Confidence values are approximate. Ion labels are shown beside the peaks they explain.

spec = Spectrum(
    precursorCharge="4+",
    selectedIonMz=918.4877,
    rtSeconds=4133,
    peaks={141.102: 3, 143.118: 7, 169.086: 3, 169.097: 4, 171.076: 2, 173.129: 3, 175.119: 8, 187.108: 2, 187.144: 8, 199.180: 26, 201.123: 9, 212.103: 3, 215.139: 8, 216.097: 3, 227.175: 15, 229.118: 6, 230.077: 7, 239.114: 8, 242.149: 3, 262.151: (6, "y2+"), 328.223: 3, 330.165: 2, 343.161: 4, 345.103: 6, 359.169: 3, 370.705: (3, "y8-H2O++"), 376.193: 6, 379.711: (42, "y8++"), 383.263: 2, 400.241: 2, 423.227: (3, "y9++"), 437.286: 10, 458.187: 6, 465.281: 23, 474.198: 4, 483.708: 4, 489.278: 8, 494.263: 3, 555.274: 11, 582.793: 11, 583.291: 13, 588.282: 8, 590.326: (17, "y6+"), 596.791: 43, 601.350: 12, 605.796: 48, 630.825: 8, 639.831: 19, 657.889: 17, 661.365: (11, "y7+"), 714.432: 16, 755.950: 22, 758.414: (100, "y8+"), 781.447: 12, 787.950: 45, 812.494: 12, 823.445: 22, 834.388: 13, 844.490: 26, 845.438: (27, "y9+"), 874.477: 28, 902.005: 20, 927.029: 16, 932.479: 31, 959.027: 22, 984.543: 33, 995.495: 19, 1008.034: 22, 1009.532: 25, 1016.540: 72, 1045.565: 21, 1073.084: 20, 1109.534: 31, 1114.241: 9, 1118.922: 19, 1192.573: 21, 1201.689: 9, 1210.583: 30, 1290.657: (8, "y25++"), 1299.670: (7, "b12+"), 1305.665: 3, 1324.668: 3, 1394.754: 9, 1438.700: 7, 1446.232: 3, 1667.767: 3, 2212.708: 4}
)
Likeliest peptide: EPVALQPIENAHVLLYLGDSVTTDHISPAGSIARS
Conf.: possible

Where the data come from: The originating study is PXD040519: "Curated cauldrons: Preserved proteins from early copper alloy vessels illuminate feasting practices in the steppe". The specimen is from Ovis aries. Proteomic analysis of food residues scraped from the inside of early copper-alloy cauldrons from Maykop-period burials, to identify which foods were cooked or served in them. Each run is the residue from one cauldron sample; there are no experimental groups. Experimental condition: material: food residue from copper-alloy cauldron; setting: archaeological burial context. Digestion protease: trypsin. The measurements were made on Q Exactive.